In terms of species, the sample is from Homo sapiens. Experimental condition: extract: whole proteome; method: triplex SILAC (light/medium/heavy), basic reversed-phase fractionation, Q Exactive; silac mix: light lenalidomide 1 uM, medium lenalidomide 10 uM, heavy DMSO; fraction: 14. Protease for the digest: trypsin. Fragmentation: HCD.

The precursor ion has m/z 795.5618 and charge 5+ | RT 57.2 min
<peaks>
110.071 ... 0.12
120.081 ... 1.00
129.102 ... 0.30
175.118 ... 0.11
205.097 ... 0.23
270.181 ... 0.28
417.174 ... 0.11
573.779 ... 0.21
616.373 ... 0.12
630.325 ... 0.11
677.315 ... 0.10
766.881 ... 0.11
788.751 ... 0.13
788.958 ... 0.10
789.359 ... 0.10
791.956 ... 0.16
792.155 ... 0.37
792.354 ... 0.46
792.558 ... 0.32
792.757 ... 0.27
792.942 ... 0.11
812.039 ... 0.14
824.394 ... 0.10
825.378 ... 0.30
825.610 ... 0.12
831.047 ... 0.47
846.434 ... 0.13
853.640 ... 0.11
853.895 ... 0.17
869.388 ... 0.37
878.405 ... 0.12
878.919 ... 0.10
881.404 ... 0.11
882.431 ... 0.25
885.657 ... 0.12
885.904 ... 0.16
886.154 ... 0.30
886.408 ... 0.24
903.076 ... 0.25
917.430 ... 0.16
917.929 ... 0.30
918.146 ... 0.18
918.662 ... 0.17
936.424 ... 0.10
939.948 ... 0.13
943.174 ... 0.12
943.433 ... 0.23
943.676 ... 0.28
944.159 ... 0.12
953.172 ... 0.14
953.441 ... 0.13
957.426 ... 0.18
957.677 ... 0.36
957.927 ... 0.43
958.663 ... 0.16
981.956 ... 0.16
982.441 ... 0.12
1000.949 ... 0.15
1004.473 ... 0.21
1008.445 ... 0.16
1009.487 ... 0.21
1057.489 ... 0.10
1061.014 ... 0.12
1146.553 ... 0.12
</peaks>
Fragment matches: 110.071 imm(H) | 120.081 imm(F) | 175.118 y1 | 205.097 b2 | 417.174 b4-H2O | 573.779 y9 2+ | 616.373 y5 | 630.325 y10 2+ | 677.315 b6 | 766.881 y13 2+ | 791.956 precursor-H2O 5+ | 792.155 precursor-NH3 5+ | 792.354 precursor-NH3 5+ 13C | 792.558 precursor-NH3 5+ 13C2 | 792.757 precursor-NH3 5+ 13C3 | 812.039 y22 3+ | 824.394 b7 | 831.047 y23 3+ | 846.434 y7 | 869.388 y24 3+ | 903.076 y25 3+ | 917.430 y16 2+ | 917.929 y16 2+ 13C | 943.433 b27 3+ | 981.956 y17 2+ | 1009.487 y8 | 1146.553 y9
Proposed sequence: FGTEELFKDEATDGGGDNKEGEDSSVIHYDDKAIER (confidence 90%)
Monoisotopic mass: 3972.7773 Da; Precursor mass error: -1.2 ppm; Bonds covered: 16 of 35; Protein: Chromodomain-helicase-DNA-binding protein 4 (CHD4, Q14839); Observed mass: 3972.773 Da; Order taken from the database: F1-G2, T3-L6, K8-A11, G15-K19, G21-D23, S24-V26, K32-E35